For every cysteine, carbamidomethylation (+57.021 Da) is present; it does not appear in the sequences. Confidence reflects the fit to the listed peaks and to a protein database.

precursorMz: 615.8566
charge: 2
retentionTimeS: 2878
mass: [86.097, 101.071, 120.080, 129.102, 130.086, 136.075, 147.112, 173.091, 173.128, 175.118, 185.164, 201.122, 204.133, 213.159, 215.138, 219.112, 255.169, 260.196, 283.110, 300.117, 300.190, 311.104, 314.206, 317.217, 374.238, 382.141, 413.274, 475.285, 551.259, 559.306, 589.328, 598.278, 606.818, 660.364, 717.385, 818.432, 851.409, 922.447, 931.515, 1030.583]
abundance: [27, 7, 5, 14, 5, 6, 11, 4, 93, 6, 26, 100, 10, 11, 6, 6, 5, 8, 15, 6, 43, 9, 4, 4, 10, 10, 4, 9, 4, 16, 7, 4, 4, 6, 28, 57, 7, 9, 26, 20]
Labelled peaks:
  86.097 imm(L/I)
  129.102 y1-H2O
  130.086 y1-NH3
  147.112 y1
  173.128 a2
  185.164 internal-VI-CO
  201.122 b2
  204.133 y2
  213.159 internal-VI
  215.138 internal-IT
  300.190 b3
  314.206 internal-VIT
  317.217 y3
  374.238 y4
  413.274 b4
  475.285 y5
  589.328 y6
  660.364 y7
  717.385 y8
  818.432 y9
  931.515 y10
  1030.583 y11
Candidate: TVVITGANTGIGK 0.99
Elemental formula: C53H95N15O18
Mass error: +0.6 ppm
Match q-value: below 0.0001
Stretches of unproven order: T1-V2
Another precursor seems to contribute: M[Oxidation]YAYEPSDIK (2+), giving y2 260.196, b2 311.104, b3 382.141, y5 559.306, y7 851.409, y8 922.447

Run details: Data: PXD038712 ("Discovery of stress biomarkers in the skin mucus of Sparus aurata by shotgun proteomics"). The material is from Sparus aurata. Recorded for this sample: material: skin mucus; treatment: hypoxia. Digestion protease: trypsin. Source instrument: Q Exactive.